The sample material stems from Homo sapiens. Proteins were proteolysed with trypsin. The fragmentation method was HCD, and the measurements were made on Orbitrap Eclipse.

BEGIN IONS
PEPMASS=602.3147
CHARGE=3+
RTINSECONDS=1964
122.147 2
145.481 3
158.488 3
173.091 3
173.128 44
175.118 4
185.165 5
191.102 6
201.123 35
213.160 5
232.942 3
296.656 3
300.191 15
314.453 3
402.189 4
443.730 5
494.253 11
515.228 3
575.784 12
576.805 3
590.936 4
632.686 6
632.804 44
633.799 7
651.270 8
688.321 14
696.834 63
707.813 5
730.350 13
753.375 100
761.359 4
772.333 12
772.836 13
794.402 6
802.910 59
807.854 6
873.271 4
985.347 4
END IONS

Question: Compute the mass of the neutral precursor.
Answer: First m/z − 1.00728, then × 3: 1803.922 Da.

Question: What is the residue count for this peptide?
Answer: It contains 16 residues.

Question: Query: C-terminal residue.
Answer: Arginine (R).

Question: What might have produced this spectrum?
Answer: SLVLQNYTRPEGGQSR [very strong, 99%]

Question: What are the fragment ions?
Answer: 173.128: a2; 175.118: y1; 185.165: int. LV-28; 201.123: b2; 213.160: int. LV; 300.191: b3; 443.730: y8^2; 494.253: y9^2; 575.784: y10^2; 632.804: y11^2; 688.321: y12-17^2; 696.834: y12^2; 730.350: y7; 753.375: y13^2; 794.402: y14-17^2; 802.910: y14^2

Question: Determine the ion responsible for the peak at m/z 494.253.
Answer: Ion y9^2 is the peak at m/z 494.253: the last 9 residues (TRPEGGQSR), charge 2+.